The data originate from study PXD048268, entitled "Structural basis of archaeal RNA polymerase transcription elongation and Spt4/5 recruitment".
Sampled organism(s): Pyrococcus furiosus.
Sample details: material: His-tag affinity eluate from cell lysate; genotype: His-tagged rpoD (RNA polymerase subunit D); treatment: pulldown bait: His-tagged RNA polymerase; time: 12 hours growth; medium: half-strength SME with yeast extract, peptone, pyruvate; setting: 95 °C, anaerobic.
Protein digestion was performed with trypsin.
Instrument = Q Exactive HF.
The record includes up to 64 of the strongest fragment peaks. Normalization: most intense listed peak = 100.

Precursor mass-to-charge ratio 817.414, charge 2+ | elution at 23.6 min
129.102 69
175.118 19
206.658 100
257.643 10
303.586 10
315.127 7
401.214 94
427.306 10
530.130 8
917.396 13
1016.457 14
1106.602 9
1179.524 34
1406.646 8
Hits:
1. KVNIYVNTADDPER - 0.90
Modifications: none
Calculated monoisotopic mass: 1632.8107 Da
Backbone bonds with an ion: 6 of 13
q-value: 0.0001
Protein match: S-adenosylmethionine synthase (mat, Q8TZW1)
Measured neutral mass: 1632.813 Da
Order taken from the database: K1-V2, N3-I4, N7-D11, P12-E13
Peak annotations: y1 +R 175.118; y3 +PE 401.214; y8 917.396; y9 +V 1016.457; y10 +Y 1179.524; y12 +NI 1406.646